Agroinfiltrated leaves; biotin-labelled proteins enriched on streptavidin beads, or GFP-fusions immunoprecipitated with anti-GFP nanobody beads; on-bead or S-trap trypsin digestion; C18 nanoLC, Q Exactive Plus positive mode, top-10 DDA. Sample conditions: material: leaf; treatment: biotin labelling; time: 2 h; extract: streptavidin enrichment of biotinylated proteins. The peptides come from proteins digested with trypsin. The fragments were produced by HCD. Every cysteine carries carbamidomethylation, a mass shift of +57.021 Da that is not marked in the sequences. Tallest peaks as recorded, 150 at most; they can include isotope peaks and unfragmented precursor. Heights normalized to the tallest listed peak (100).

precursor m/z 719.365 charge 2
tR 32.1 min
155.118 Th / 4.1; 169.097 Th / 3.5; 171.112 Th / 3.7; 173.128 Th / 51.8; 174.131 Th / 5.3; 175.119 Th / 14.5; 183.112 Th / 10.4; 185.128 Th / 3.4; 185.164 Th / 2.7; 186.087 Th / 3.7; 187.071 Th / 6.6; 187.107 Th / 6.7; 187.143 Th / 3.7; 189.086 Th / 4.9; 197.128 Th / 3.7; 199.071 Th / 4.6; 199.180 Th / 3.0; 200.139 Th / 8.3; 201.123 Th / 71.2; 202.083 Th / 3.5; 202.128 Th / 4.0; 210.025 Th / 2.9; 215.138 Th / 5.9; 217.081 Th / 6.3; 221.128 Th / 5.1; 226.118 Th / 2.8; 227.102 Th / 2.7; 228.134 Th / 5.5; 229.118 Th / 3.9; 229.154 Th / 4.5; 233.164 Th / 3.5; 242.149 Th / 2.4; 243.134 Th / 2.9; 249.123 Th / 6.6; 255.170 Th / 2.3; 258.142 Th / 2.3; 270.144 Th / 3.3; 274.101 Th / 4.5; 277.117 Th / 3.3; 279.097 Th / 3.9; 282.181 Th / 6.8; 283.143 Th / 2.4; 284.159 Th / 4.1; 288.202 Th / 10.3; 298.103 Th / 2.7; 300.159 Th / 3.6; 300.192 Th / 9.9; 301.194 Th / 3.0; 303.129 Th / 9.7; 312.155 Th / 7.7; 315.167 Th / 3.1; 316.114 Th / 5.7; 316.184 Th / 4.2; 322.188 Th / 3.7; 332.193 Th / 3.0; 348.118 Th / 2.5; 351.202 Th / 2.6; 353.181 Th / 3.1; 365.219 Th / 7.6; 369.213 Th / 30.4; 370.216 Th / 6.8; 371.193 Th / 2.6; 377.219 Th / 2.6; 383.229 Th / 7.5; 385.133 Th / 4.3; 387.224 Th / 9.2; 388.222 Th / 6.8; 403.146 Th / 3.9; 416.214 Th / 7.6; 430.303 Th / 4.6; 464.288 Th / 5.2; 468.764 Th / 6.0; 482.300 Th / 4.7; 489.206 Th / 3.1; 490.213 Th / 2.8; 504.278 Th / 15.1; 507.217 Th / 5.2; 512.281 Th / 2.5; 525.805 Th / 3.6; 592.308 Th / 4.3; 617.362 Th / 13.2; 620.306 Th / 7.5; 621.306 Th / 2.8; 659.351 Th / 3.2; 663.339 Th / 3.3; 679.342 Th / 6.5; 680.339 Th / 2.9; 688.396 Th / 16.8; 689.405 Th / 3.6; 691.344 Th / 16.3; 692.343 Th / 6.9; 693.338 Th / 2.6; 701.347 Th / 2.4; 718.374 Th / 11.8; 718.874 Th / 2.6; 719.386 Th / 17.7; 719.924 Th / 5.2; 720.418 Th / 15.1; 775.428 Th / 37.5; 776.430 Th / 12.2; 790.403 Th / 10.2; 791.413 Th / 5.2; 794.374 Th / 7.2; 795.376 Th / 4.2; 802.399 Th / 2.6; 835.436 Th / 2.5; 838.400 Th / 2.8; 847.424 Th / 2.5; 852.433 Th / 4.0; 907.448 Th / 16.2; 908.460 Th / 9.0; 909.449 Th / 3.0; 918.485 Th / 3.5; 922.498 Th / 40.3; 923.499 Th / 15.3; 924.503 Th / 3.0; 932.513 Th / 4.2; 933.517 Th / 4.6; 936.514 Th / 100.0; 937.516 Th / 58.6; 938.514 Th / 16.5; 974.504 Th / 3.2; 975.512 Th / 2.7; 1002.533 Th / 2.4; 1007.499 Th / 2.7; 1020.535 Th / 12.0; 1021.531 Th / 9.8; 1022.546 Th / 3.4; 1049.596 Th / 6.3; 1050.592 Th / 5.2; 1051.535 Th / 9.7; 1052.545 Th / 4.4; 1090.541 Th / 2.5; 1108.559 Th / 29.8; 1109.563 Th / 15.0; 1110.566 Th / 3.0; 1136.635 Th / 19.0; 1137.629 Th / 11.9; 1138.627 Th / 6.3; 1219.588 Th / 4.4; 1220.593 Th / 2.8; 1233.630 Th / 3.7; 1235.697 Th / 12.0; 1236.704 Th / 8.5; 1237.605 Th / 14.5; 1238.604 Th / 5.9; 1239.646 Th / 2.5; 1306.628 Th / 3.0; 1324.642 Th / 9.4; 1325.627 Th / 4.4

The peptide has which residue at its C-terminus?
R, arginine.

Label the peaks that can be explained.
y1 +R = 175.119, y2 +I = 288.202, y4 +SE = 504.278, y5 +L = 617.362, y6 +A = 688.396, y7 +S = 775.428, y7 2+ = 388.222, y8 +F = 922.498, y9 +E = 1051.535, y10 +G = 1108.559, y11 +E = 1237.605, y12 +S = 1324.642, b2 +LS = 201.123, y10-H2O = 1090.541, y11-H2O = 1219.588, y12-H2O = 1306.628, b2-H2O = 183.112, b3-H2O = 312.155, a2 = 173.128, internal SEG = 274.101, internal EGE-H2O = 298.103, internal EGE = 316.114, internal SEGE = 403.146, a2 isotope = 174.131, b2 isotope = 202.128, y6 isotope = 689.405, y7 isotope = 776.430, y8 isotope = 923.499, y8 2nd isotope = 924.503, y9 isotope = 1052.545, y10 isotope = 1109.563, y10 2nd isotope = 1110.566, y11-H2O isotope = 1220.593, y11 isotope = 1238.604

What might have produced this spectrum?
LSEGEFSALSEIR
Chance of being right: 99%
Next best: none in contention

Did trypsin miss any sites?
None were missed.

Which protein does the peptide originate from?
alpha-glucan, water dikinase (LOC104225269, A0A1U7W5M0, Nicotiana sylvestris), residues 1244 to 1256 (shared; other genes: 1).

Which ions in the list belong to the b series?
b2.

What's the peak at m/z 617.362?
The ion y5 accounts for m/z 617.362: the last 5 residues (LSEIR), charge 1+.